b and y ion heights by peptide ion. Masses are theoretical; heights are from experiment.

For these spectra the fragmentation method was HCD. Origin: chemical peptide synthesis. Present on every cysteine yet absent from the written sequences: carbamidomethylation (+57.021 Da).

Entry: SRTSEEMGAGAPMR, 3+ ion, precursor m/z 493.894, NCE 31
175.119;24 y1
202.110;15 y3^2
244.140;2 b2
403.212;47 y3
432.220;3 b4
439.687;4 b8^2
474.249;15 y4
531.271;100 y5
561.263;27 b5
602.308;29 y6
659.329;72 y7
690.305;89 b6
790.370;14 y8
821.346;13 b7
878.367;33 b8
1006.426;7 b10

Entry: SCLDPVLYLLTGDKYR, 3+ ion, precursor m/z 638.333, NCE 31
175.119;12 y1
248.070;60 b2
466.277;6 y3
476.181;6 b4
638.326;100 y5
719.409;65 y12^2
739.373;22 y6
776.922;33 y13^2
833.464;44 y14^2
852.457;27 y7
965.541;20 y8
1128.605;16 y9
1241.689;15 y10

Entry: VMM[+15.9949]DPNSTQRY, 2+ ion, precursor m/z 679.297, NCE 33
182.081;1 y1
231.116;15 b2
338.182;5 y2
378.152;6 b3
433.212;13 y7^2
466.241;5 y3
490.725;1 y8^2
493.179;5 b4
564.243;3 y9^2
567.289;8 y4
588.760;1 b10^2
590.231;1 b5
629.763;3 y10^2
654.321;10 y5
704.274;1 b6
768.363;8 y6
791.306;1 b7
865.416;100 y7
980.443;23 y8
1127.479;13 y9
1258.519;1 y10